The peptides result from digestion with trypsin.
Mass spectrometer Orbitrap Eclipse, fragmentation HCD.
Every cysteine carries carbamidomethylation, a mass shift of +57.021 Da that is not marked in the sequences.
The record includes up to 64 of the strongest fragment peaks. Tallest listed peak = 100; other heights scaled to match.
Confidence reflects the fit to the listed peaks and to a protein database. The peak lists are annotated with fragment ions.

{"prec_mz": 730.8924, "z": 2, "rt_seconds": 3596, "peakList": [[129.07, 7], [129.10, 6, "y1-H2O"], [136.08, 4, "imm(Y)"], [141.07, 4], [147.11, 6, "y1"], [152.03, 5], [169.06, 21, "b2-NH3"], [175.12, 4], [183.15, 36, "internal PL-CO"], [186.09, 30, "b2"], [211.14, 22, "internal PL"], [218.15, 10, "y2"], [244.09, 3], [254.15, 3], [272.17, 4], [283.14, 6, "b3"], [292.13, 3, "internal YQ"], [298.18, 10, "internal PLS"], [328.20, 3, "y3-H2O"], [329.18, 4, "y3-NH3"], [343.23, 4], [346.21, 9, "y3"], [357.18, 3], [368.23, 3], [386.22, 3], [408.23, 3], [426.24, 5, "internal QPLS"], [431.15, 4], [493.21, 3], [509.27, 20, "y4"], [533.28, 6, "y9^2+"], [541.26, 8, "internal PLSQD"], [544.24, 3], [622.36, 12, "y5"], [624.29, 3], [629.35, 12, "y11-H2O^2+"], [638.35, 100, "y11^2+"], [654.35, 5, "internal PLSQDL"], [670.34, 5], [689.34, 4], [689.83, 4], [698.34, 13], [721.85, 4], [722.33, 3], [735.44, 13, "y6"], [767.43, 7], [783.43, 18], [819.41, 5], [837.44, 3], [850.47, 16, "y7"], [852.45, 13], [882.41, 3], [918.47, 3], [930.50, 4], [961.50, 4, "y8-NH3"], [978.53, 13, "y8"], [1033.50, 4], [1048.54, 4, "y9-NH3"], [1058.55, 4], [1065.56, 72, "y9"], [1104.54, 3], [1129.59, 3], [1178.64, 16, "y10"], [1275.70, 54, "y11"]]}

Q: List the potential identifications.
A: GQPLSQDLLYQAK
Match confidence: 99%
Further peaks fit a co-eluting peptide: QDLADVVQVCEGK, charge 2, m/z 730.86; its peaks: b2 244.09, b3 357.18, y4 493.21, y7 819.41, y8 918.47, y9 1033.50, y10 1104.54